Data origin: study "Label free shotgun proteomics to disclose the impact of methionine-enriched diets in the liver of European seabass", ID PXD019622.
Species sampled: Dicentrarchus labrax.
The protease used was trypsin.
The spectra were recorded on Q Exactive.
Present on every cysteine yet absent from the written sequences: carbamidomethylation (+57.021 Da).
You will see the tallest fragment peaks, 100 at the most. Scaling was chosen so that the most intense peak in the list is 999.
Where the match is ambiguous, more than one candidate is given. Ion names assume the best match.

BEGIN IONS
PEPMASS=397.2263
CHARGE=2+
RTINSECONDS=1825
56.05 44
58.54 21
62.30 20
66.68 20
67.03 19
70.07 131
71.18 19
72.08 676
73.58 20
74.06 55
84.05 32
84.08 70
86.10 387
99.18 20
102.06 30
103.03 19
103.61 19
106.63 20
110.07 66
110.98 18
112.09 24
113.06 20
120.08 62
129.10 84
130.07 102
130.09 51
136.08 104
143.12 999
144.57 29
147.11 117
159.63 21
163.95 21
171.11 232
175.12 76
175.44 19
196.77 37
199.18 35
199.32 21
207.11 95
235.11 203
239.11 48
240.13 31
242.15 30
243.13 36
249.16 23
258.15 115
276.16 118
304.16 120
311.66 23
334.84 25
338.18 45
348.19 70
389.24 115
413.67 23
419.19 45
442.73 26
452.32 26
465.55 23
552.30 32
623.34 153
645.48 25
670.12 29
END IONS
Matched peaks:
ion	m/z
y1	147.11
y2	276.16
y3	389.24
y4	552.30
y5	623.34
b2	171.11
b3	242.15
y1-H2O	129.10
y1-NH3	130.09
y2-H2O	258.15
a2	143.12
internal-AY-CO	207.11
internal-AY	235.11
internal-LE	243.13
internal-AYL	348.19
immonium V	72.08
immonium E-H2O	84.05
immonium K-NH3	84.08
immonium L/I	86.10
immonium E	102.06
immonium Y	136.08
Rank 1: AVAYLEK
Conf.: 98%
PTMs: none; Intensity explained: 72%; Backbone bonds with an ion: 5 of 6; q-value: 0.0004; Species: Dicentrarchus labrax; Order not fixed by the main ion series: A1-V2